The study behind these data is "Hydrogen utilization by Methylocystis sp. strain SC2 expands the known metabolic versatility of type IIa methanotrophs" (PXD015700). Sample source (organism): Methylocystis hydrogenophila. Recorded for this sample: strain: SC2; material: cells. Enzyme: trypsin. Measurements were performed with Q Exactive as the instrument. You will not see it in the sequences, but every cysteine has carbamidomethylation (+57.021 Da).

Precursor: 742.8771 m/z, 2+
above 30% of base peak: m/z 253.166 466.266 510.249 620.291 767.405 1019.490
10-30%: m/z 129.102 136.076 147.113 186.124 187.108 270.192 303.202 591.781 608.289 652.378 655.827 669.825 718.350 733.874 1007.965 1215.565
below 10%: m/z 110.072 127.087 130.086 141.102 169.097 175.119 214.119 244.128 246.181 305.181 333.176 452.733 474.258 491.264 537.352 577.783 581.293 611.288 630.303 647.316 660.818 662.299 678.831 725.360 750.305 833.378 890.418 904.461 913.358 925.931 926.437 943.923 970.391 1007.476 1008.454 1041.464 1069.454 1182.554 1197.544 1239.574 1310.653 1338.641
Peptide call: LRPGIDDHDYGVK
Posterior probability: 99%
Formula: C65H101N19O21 | Intensity explained: 77% | Bonds covered: 9 of 12 | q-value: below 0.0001 | Measured neutral mass: 1483.740 Da | Residues whose order the peaks leave open: L1-R2, P3-I5
What each peak is: imm(H) at 110.07 | y1-H2O at 129.10 | y1-NH3 at 130.09 | imm(Y) at 136.08 | y1 at 147.11 | y2 at 246.18 | b2-NH3 at 253.17 | b2 at 270.19 | y3 at 303.20 | b8++ at 452.73 | y4 at 466.27 | b9++ at 510.25 | b5 at 537.35 | y5 at 581.29 | b10++ at 591.78 | y11++ at 608.29 | b11-H2O++ at 611.29 | b11++ at 620.29 | b6 at 652.38 | b12-H2O++ at 660.82 | b12++ at 669.83 | y6 at 718.35 | parent-H2O++ at 733.87 | b7 at 767.41 | y7 at 833.38 | b8 at 904.46 | b9 at 1019.49 | b10 at 1182.55 | y11-H2O at 1197.54 | y11 at 1215.57 | b11 at 1239.57 | a12 at 1310.65 | b12 at 1338.64